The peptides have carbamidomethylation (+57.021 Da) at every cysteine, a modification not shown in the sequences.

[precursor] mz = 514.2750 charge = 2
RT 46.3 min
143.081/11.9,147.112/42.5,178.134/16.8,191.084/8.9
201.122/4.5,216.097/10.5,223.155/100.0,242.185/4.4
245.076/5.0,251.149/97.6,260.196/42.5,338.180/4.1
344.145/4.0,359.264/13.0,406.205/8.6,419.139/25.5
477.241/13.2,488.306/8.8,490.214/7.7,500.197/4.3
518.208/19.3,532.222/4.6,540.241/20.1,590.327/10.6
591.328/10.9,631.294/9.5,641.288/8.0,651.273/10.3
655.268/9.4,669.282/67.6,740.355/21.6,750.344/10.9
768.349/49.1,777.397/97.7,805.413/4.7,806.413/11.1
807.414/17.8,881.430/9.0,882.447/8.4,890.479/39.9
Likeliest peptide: HLSSDEVLK [firm, 99%]
PTMs: none; Formula: C44H74N12O16; Mass error: +0.8 ppm; Explained intensity: 78%; Backbone bonds with an ion: 7 of 8; Protein: Bifunctional protein FolD (folD, Q6MI74); Position in protein: 103-111; Organism: Bdellovibrio bacteriovorus; Observed mass: 1026.535 Da; Residues whose order the peaks leave open: S4-D5
Fragment matches: [(147.11, "y1"), (201.12, "internal LS"), (223.16, "a2"), (242.19, "y2-H2O"), (245.08, "internal DE"), (251.15, "b2"), (260.20, "y2"), (338.18, "b3"), (344.15, "internal DEV"), (359.26, "y3"), (419.14, "internal SSDE"), (488.31, "y4"), (540.24, "b5"), (641.29, "a6"), (651.27, "b6-H2O"), (669.28, "b6"), (740.36, "a7"), (750.34, "b7-H2O"), (768.35, "b7"), (777.40, "y7"), (881.43, "b8"), (890.48, "y8")]

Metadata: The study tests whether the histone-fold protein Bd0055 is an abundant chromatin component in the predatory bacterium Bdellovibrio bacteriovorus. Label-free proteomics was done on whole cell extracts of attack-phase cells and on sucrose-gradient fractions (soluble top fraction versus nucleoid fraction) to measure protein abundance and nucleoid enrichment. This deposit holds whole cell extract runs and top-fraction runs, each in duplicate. Conditions of this sample: organism: Bdellovibrio bacteriovorus; material: cells; extract: whole cell extract; method: Q Exactive, HCD, 120 min gradient. Protease for the digest: trypsin. Dissociation method: HCD.